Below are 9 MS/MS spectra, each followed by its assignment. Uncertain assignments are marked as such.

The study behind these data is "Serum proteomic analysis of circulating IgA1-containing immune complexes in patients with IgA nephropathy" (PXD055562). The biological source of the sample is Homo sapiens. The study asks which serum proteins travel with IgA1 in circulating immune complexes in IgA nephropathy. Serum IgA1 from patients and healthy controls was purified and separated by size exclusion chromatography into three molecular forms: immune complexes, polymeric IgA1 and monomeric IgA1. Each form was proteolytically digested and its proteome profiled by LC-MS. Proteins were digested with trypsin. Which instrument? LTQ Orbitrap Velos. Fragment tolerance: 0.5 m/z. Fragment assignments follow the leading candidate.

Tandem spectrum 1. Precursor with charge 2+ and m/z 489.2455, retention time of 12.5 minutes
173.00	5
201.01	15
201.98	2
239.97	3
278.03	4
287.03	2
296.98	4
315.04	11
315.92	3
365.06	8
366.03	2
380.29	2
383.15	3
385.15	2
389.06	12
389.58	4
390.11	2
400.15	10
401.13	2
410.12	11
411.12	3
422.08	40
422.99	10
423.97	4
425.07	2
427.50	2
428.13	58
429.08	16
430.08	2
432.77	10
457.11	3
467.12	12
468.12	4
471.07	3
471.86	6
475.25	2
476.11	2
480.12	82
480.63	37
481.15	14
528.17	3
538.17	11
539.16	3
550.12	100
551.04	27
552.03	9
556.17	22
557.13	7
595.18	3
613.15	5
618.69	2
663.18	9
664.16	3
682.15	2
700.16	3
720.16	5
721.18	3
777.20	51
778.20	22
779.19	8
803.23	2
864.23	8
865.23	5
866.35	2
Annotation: 278.03 (y2 +CR); 365.06 (y3 +S); 422.08 (y4 +G); 550.12 (y6 +GA); 663.18 (y7 +L); 720.16 (y8 +G); 777.20 (y9 +G); 389.06 (y9²⁺); 864.23 (y10 +S); 432.77 (y10²⁺); 201.01 (b2 +LS); 315.04 (b4 +GG); 428.13 (b5 +L); 556.17 (b7 +GA); 613.15 (b8 +G); 700.16 (b9 +S); 803.23 (b10 +C); 239.97 (b3-H2O); 296.98 (b4-H2O); 410.12 (b5-H2O); 467.12 (b6-H2O); 538.17 (b7-H2O); 595.18 (b8-H2O); 173.00 (a2); 287.03 (a4); 400.15 (a5); 528.17 (a7); 480.12 (prec-H2O²⁺); 366.03 (y3 13C); 411.12 (b5-H2O 13C); 422.99 (y4 13C); 429.08 (b5 13C); 468.12 (b6-H2O 13C); 539.16 (b7-H2O 13C); 551.04 (y6 13C); 557.13 (b7 13C); 664.16 (y7 13C); 721.18 (y8 13C); 778.20 (y9 13C); 865.23 (y10 13C)
Proposed peptide: LSGGLGAGSCR (prob. 99%)

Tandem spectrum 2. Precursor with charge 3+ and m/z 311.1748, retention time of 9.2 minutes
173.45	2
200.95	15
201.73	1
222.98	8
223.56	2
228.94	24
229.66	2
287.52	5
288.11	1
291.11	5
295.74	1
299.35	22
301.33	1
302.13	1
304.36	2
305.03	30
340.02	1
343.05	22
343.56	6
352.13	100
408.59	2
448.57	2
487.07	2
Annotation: 352.13 (y6²⁺); 228.94 (b2 +DL); 487.07 (b4 +EE); 200.95 (a2 or y2-NH3)
Proposed peptide: DLEEVKAK (prob. 99%)

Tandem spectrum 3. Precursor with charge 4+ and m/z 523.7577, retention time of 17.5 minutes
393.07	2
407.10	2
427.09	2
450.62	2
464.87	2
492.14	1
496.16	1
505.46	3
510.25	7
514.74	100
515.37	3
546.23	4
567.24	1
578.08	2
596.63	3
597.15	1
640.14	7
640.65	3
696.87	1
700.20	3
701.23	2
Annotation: 393.07 (y3 +CDR); 546.23 (y9²⁺); 596.63 (y10²⁺ +T); 700.20 (b7); 407.10 (b8²⁺ +I); 450.62 (b9²⁺ +S)
Proposed peptide: KGNVATEISTERDLGQCDR (prob. 90%)

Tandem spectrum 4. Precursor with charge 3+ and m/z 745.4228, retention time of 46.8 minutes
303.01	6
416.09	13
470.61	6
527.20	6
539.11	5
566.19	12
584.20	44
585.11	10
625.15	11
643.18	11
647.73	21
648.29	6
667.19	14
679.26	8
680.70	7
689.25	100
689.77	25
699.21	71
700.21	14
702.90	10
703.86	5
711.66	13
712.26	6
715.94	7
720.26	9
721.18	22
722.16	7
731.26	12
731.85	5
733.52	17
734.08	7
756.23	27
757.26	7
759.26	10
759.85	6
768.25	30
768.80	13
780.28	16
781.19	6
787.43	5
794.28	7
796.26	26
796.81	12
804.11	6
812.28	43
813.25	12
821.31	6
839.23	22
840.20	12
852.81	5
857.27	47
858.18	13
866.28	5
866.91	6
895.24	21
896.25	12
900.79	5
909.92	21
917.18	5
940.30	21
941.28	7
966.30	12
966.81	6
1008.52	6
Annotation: 584.20 (y5); 940.30 (b9); 527.20 (b10²⁺ +I); 966.81 (b18²⁺); 566.19 (b6-NH3 or y5-H2O); 585.11 (y5 13C); 941.28 (b9 13C)
Proposed peptide: GSRPQGPFLIADKWPALPRK (prob. 90%)

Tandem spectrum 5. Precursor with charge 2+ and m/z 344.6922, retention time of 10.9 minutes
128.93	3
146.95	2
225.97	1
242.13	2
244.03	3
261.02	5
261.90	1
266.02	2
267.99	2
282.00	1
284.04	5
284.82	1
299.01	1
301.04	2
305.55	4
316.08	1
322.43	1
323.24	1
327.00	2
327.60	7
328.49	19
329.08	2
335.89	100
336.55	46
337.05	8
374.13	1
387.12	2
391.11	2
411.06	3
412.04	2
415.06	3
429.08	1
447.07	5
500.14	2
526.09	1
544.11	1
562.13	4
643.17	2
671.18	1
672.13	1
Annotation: 447.07 (y5); 244.03 (y2-H2O); 335.89 (prec-H2O²⁺); 336.55 (prec-NH3²⁺)
Proposed peptide: QLGAGSR (prob. 25%)

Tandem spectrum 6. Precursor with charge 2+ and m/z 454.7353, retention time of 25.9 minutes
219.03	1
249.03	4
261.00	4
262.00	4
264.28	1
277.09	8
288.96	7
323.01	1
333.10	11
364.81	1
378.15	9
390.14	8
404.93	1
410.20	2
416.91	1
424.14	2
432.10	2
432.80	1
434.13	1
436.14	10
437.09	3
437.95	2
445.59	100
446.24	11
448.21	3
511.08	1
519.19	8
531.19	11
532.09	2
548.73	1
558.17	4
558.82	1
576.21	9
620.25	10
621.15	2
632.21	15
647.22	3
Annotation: 576.21 (y5); 333.10 (b4); 436.14 (a5); 445.59 (prec-H2O²⁺)
Proposed peptide: SSASMAKAR (prob. 45%)

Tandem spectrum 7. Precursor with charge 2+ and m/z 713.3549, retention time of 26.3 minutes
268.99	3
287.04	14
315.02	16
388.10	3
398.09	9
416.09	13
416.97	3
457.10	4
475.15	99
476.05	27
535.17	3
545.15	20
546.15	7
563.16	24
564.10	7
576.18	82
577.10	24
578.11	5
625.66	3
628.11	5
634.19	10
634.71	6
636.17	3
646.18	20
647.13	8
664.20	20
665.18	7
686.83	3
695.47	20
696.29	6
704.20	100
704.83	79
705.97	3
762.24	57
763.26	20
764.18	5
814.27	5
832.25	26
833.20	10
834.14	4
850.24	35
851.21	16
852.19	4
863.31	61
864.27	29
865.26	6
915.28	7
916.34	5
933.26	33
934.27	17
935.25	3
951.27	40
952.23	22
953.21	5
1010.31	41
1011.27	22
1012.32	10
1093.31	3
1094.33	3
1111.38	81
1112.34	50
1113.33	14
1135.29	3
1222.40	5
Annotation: -
Proposed peptide: no reliable match

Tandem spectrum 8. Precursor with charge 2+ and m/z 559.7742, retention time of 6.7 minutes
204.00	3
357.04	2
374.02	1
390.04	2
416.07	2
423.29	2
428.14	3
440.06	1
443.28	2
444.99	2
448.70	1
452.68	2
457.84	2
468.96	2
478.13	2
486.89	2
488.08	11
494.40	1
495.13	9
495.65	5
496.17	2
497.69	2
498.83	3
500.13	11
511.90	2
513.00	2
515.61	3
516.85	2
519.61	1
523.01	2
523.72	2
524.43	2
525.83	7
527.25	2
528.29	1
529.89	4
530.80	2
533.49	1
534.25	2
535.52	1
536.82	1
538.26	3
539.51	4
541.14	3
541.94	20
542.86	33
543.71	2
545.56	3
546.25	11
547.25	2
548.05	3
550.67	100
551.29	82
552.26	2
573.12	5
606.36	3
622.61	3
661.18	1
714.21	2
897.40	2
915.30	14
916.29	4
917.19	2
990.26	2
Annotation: -
Proposed peptide: unidentified

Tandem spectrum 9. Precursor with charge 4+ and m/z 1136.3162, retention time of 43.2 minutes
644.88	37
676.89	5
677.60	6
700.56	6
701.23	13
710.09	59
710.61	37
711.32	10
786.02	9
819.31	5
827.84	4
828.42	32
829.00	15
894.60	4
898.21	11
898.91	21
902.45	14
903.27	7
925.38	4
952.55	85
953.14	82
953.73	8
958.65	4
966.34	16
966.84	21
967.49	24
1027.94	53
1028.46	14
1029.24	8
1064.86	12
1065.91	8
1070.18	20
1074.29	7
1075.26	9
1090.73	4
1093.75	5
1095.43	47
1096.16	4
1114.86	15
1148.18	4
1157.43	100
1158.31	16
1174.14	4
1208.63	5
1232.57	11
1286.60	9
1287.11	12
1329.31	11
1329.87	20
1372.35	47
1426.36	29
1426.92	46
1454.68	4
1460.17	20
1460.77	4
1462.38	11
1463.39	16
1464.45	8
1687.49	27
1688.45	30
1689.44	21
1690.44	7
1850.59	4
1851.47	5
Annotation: -
Proposed peptide: no peptide assigned